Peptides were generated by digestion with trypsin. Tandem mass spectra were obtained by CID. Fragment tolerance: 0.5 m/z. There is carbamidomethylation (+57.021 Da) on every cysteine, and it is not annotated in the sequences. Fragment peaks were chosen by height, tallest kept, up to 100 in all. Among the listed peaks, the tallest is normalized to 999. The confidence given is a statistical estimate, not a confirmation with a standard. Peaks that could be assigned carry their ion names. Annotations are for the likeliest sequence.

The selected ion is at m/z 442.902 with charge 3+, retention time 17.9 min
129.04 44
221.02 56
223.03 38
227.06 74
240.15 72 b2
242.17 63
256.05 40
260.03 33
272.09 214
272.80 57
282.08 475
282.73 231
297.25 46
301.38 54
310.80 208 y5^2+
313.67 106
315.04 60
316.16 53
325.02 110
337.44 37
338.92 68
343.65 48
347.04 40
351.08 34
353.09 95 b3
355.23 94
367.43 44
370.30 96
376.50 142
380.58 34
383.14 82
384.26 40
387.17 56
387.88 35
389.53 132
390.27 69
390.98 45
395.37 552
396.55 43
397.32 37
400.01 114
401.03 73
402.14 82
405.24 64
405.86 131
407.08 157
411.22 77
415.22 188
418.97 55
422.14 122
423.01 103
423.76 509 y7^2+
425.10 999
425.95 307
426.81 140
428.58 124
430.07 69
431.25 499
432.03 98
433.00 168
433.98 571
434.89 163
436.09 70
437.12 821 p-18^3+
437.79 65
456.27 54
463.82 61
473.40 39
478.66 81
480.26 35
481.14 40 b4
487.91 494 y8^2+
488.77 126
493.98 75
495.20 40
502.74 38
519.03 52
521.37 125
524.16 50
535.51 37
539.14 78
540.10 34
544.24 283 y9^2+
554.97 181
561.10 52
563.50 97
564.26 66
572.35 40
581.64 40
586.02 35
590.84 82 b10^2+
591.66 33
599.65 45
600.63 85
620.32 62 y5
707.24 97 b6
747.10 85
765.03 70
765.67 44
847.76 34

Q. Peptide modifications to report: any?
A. Yes. Modification list: cyclisation to pyroglutamate on the N-terminus.

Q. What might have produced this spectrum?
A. [-17.0265]-QQLKPETDKEK, highly likely

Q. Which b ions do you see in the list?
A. b2, b3, b4, b6 and b10.

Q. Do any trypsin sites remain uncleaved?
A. 1 (after K9).